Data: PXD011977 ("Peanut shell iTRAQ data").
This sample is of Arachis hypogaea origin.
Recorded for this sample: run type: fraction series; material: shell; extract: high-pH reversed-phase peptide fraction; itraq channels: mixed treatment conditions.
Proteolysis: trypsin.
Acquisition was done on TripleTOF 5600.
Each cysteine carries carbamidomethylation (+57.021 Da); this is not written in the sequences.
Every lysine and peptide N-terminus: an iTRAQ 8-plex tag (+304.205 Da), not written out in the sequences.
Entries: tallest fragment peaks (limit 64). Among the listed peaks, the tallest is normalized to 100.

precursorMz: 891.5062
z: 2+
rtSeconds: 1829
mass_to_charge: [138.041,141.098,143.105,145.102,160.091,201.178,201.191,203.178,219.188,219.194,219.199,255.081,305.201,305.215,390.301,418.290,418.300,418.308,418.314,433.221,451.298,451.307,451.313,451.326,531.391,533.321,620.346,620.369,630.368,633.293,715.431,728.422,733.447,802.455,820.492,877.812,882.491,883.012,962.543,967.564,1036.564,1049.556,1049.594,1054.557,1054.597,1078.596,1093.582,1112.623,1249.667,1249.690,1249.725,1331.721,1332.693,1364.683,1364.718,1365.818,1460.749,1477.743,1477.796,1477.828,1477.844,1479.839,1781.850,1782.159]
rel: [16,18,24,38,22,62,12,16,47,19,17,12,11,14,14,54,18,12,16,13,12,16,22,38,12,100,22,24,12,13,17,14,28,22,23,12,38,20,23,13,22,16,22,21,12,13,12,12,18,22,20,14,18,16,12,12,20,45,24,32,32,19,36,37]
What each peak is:
a_1 390.301
b_1 418.300
y_1 451.313
b_2 533.321
b_3 620.346
b_4-H2O 715.431
y_3 728.422
b_4 733.447
b_5-H2O 802.455
parent-H2O^2 882.491
y_5 962.543
b_7-H2O 1036.564
y_6 1049.556
b_7 1054.557
y_8 1249.667
y_9 1364.683
Best match: LDSLSFSYNK (confidence 0.99)
Formula: C67[13C]14H128N18[15N]2O24; Monoisotopic mass: 1780.9821 Da; Mass error: +8.8 ppm; Intensity explained: 28%; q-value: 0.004; From protein: Mannose/glucose-binding lectin (B4UWC8); Protein positions: 27-36; Taxon: Arachis hypogaea; Neutral mass: 1780.998 Da; Specificity: one end was not made by the enzyme; Residues whose order the peaks leave open: F6-S7, Y8-N9